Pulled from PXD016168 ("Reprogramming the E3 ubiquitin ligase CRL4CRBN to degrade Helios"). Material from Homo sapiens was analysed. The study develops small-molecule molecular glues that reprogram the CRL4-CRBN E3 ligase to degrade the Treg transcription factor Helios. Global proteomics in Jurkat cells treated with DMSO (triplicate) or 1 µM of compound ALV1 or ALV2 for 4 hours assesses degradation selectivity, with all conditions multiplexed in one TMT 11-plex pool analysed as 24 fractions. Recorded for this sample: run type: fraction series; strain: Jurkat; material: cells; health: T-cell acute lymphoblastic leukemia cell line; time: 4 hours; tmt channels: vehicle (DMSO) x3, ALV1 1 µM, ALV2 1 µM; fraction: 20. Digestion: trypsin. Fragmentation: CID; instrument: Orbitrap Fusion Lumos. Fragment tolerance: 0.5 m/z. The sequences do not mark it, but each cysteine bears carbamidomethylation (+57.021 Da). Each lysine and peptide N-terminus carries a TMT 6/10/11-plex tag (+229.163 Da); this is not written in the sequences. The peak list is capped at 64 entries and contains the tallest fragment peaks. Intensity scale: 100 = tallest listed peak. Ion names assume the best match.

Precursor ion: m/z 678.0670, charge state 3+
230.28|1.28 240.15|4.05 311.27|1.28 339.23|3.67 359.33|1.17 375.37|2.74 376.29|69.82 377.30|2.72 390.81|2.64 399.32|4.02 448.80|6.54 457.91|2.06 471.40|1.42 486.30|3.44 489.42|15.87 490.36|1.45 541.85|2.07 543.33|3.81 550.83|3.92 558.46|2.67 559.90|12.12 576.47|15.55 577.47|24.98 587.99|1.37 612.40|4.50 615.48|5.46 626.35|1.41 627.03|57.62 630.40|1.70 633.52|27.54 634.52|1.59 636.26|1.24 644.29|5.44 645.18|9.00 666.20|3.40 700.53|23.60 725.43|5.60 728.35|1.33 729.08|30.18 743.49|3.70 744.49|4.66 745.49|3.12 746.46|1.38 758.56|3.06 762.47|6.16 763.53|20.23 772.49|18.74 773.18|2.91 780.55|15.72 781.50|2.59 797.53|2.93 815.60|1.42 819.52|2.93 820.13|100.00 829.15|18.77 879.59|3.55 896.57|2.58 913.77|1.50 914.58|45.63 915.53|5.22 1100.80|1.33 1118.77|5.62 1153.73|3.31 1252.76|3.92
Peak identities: 376.29 y1 | 489.42 y2 | 576.47 y3 | 633.52 y4 | 780.55 y5 | 390.81 y5^2 | 879.59 y6 | 1118.77 y9 | 559.90 y9^2 | 914.58 b6 | 541.85 b8^2 | 1153.73 b9 | 577.47 b9^2 | 1252.76 b10 | 627.03 b10^2 | 700.53 b11^2 | 729.08 b12^2 | 829.15 b14^2 | 558.46 y3-H2O | 615.48 y4-H2O | 762.47 y5-H2O | 797.53 b5-H2O | 896.57 b6-H2O | 820.13 b14-H2O^2 | 763.53 y5-NH3 or b13-H2O^2 | 377.30 y1+i | 490.36 y2+i | 634.52 y4+i | 781.50 y5+i | 915.53 b6+i
Best candidate: LEQQSVPAAVFGSLK
Assignment confidence: 99%
Mods: only the fixed ones; Calculated monoisotopic mass: 2031.1770 Da; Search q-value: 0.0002; Species: Homo sapiens; Precursor neutral mass: 2031.179 Da; Order taken from the database: L1-V6, P7-A8